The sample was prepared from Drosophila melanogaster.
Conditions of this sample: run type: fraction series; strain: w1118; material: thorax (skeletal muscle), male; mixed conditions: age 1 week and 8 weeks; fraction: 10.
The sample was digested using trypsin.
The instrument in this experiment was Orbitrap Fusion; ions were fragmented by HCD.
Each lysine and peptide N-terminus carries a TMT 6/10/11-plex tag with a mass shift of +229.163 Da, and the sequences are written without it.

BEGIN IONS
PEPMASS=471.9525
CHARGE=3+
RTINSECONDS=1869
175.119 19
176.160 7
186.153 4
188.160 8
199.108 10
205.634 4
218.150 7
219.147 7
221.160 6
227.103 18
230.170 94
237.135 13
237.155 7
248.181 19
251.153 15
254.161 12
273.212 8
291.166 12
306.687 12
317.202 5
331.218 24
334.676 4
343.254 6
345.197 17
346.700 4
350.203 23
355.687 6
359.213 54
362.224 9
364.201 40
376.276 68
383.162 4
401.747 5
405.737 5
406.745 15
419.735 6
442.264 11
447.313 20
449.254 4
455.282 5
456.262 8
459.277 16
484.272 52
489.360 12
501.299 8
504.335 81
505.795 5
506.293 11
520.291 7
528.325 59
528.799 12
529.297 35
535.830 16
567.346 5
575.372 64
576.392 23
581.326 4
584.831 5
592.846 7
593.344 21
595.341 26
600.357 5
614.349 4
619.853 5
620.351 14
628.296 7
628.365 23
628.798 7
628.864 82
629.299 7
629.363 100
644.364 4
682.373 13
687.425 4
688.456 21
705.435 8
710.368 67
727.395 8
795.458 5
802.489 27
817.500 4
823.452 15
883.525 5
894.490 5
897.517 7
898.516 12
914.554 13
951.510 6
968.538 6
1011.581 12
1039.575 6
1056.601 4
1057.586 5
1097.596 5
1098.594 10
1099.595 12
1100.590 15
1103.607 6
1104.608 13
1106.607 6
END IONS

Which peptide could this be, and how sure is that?
EPRPESIK [0.99]

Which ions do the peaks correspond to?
{"cleaved tag": 230.17, "y(1)": 376.28, "y(7)++": 528.33, "b(1)": 359.21, "y(5)": 802.49, "b(3)-NH3": 595.34, "a(1)": 331.22, "y(3)": 576.39, "y(2)": 489.36, "b(3)++": 306.69, "y(4)": 705.44, "b(2)": 456.26, "b(5)++": 419.74, "y(5)++": 401.75, "y(4)-H2O": 687.43, "b(4)-NH3++": 346.70}

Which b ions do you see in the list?
b1, b2, b3 and b5.